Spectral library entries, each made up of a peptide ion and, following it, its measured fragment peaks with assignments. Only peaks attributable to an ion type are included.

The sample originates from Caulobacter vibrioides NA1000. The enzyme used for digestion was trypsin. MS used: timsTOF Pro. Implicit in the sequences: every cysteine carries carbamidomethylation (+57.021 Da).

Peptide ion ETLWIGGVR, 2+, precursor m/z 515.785
272.176 : 8 <internal LW-CO>
300.173 : 12 <internal LW>
326.173 : 10 <b3-H2O>
335.686 : 5 <y6-NH3²⁺>
371.200 : 12 <y4-NH3>
388.229 : 71 <y4>
501.315 : 100 <y5>
512.252 : 10 <b4-H2O>
625.332 : 3 <b5-H2O>
670.366 : 5 <y6-NH3>
687.394 : 71 <y6>
800.477 : 27 <y7>
ID confidence: 0.99

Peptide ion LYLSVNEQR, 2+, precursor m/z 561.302
249.158 : 39 <a2>
277.154 : 8 <b2>
303.176 : 2 <y2>
323.173 : 3 <y5²⁺>
364.185 : 2 <internal YLS>
390.235 : 3 <b3>
415.198 : 1 <y3-NH3>
432.221 : 2 <y3>
459.260 : 4 <b4-H2O>
477.273 : 6 <b4>
504.759 : 1 <y8²⁺>
529.236 : 3 <y4-NH3>
546.265 : 32 <y4>
645.333 : 24 <y5>
732.362 : 100 <y6>
827.438 : 6 <y7-H2O>
828.414 : 2 <y7-NH3>
845.447 : 76 <y7>
990.509 : 6 <y8-H2O>
1008.514 : 10 <y8>
ID confidence: 0.99